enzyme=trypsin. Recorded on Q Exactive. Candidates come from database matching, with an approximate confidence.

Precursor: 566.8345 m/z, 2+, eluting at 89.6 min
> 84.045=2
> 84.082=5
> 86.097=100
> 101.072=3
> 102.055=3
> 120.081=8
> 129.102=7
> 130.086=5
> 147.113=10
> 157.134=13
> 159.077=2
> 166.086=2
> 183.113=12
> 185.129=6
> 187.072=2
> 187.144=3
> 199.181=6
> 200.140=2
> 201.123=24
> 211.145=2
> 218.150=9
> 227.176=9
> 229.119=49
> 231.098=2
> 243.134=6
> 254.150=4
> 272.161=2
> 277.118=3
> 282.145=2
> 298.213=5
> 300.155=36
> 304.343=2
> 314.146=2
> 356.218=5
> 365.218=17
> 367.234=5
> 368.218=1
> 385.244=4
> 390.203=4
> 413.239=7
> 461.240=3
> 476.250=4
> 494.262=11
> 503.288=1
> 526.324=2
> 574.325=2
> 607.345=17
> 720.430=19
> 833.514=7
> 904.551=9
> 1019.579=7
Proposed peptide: LDALLLEFAK (near certain, 99%)
PTMs: none; Bonds covered: 9 of 9; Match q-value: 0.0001; Measured neutral mass: 1131.654 Da
Peak annotations: {"immonium E-H2O": 84.05, "immonium K-NH3": 84.08, "immonium L/I": 86.10, "immonium E": 102.06, "immonium F": 120.08, "y1-H2O": 129.10, "y1-NH3": 130.09, "y1": 147.11, "int. AL-CO": 157.13, "int. DA-CO": 159.08, "int. AL": 185.13, "int. DA": 187.07, "int. LL-CO": 199.18, "y2-H2O": 200.14, "a2": 201.12, "y2": 218.15, "int. LL": 227.18, "b2": 229.12, "int. LE": 243.13, "a3": 272.16, "int. EF": 277.12, "b3-H2O": 282.15, "int. ALL": 298.21, "b3": 300.16, "int. LLE": 356.22, "y3": 365.22, "a4": 385.24, "int. LEF": 390.20, "b4": 413.24, "int. LEFA": 461.24, "y4-H2O": 476.25, "y4": 494.26, "int. LLEF": 503.29, "b5": 526.32, "y5": 607.35, "y6": 720.43, "y7": 833.51, "y8": 904.55, "y9": 1019.58}